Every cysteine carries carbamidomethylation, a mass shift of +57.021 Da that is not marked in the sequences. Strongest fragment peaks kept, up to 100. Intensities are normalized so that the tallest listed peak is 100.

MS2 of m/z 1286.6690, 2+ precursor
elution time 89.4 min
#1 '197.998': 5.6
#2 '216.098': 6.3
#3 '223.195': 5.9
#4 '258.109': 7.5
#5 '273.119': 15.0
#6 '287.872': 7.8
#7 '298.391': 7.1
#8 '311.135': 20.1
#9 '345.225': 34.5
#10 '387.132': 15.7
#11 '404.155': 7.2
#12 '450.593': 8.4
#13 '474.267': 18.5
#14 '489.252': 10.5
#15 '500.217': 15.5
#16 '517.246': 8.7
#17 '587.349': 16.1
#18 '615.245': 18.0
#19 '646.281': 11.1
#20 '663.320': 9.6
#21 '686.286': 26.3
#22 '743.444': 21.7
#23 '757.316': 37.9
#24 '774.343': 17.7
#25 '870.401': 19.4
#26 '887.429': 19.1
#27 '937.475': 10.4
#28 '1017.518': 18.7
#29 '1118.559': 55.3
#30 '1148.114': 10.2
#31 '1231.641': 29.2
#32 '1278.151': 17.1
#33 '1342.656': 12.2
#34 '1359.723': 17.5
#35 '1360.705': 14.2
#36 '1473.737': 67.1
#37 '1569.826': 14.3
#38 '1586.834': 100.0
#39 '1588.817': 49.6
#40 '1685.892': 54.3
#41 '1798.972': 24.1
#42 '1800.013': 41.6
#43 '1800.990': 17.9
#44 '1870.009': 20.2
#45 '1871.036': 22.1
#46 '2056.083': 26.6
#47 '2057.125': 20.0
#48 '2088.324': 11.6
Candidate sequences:
1) QSGMIDAALVLNQLTCNGVLEGIR | 99%
Calculated mass: 2571.3149 Da | Intensity explained: 74% | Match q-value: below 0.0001 | Precursor neutral mass: 2571.323 Da
Fragment ions:
| m/z | ion |
|---|---|
| 345.225 | y(3) +GIR |
| 474.267 | y(4) +E |
| 587.349 | y(5) +L |
| 743.444 | y(7) +GV |
| 1017.518 | y(9) +CN |
| 1118.559 | y(10) +T |
| 1231.641 | y(11) +L |
| 1359.723 | y(12) +Q |
| 1473.737 | y(13) +N |
| 1586.834 | y(14) +L |
| 1685.892 | y(15) +V |
| 1798.972 | y(16) +L |
| 1870.009 | y(17) +A |
| 2056.083 | y(19) +DA |
| 216.098 | b(2) +QS |
| 273.119 | b(3) +G |
| 404.155 | b(4) +M |
| 517.246 | b(5) +I |
| 774.343 | b(8) +DAA |
| 887.429 | b(9) +L |
| 1342.656 | y(12)-NH3 |
| 1569.826 | y(14)-NH3 |
| 387.132 | b(4)-NH3 |
| 500.217 | b(5)-NH3 |
| 615.245 | b(6)-NH3 |
| 686.286 | b(7)-NH3 |
| 757.316 | b(8)-NH3 |
| 870.401 | b(9)-NH3 |
| 489.252 | a(5) |
| 1278.151 | prec-NH3²⁺ |
| 258.109 | DAA internal |

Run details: enzyme=trypsin. The technique used to fragment the peptides was HCD.